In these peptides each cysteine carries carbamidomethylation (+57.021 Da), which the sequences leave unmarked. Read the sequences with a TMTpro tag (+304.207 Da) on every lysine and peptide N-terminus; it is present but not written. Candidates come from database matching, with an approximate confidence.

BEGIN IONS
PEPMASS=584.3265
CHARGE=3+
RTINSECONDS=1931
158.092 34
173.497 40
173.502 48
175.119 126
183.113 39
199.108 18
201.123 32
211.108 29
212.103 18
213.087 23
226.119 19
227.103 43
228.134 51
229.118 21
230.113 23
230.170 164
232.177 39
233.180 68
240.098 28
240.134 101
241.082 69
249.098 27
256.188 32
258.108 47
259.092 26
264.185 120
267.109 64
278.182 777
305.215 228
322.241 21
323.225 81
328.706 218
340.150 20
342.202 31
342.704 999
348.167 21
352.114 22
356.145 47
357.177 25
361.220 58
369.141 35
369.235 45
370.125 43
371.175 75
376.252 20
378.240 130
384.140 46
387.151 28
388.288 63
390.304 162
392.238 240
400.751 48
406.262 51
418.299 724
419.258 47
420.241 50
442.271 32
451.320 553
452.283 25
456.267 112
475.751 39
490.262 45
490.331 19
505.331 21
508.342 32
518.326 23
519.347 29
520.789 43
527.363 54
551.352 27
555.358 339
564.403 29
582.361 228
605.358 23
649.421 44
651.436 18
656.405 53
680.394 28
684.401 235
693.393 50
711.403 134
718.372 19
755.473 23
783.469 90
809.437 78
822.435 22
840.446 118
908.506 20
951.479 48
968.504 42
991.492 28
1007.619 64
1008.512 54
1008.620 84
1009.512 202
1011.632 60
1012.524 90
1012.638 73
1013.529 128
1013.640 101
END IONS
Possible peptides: {"IHEVQEEMK": "99%"}
Formula: C64[13C]14H129N15[15N]4O23S | Monoisotopic mass: 1749.9581 Da | Protein match: Ubiquitin conjugation factor E4 (Ube4b, A0A8I6GAW9) | Location: 1134-1142 | Species: Rattus norvegicus | Observed mass: 1749.958 Da
Explained peaks: 201.123 int(EV-CO) | 211.108 int(EV-H2O) | 228.134 int(VQ) | 229.118 int(EV) | 230.113 int(QE-CO) | 240.098 int(QE-H2O) | 241.082 int(EE-H2O) | 249.098 int(HE-H2O) | 258.108 int(QE) | 259.092 int(EE) | 267.109 int(HE) | 278.182 b2++ | 305.215 cleaved tag | 342.704 b3++ | 357.177 int(EVQ) | 369.141 int(QEE-H2O) | 387.151 int(QEE) | 390.304 a1 | 392.238 b4++ | 418.299 b1 | 451.320 y1 | 456.267 b5++ | 475.751 y5-H2O++ | 520.789 b6++ | 527.363 a2 | 555.358 b2 | 582.361 y2 | 656.405 a3 | 684.401 b3 | 693.393 y3-H2O | 711.403 y3 | 755.473 a4 | 783.469 b4 | 822.435 y4-H2O | 840.446 y4 | 951.479 y5-NH3 | 968.504 y5

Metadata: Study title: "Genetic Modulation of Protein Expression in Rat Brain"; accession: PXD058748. Organism(s): Rattus norvegicus. Sample conditions: material: whole brain. The peptides come from proteins digested with trypsin. Fragmentation was carried out by HCD, with Orbitrap Fusion as the instrument.